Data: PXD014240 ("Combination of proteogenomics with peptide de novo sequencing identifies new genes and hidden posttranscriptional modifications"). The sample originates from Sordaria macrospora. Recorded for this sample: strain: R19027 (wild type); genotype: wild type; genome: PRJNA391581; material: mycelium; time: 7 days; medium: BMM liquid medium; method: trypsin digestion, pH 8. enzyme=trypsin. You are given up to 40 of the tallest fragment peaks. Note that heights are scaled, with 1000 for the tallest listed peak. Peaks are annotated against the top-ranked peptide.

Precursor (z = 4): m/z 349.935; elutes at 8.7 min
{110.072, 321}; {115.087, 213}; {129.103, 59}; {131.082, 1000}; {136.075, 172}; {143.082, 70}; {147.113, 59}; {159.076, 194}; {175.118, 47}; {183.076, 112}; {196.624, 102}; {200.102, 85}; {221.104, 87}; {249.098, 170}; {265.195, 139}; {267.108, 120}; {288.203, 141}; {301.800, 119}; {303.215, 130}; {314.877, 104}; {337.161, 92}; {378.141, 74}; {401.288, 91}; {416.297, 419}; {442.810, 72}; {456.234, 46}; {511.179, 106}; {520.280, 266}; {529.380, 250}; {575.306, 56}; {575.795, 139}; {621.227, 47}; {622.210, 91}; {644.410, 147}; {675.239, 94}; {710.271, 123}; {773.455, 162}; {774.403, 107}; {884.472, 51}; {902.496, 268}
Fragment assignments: 147.113 = y1, 303.215 = y2, 416.297 = y3, 529.380 = y4, 265.195 = y4++, 644.410 = y5, 773.455 = y6, 902.496 = y7, 520.280 = y8++, 159.076 = b2, 129.103 = y1-H2O, 575.306 = y9-H2O++, 575.795 = y9-NH3++, 131.082 = a2, 115.087 = internal AA-CO, 143.082 = internal AA, 200.102 = internal AQ, 249.098 = internal HE-H2O, 267.108 = internal HE, 337.161 = internal AQH, 511.179 = internal HEED, 110.072 = imm H
Top candidate: SAAQHEEDLLRK
P(correct): 0.99
Molecular formula: C58H97N19O21
Monoisotopic mass: 1395.7106 Da
Intensity explained: 73%
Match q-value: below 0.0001
Organism: Sordaria macrospora
Neutral mass: 1395.711 Da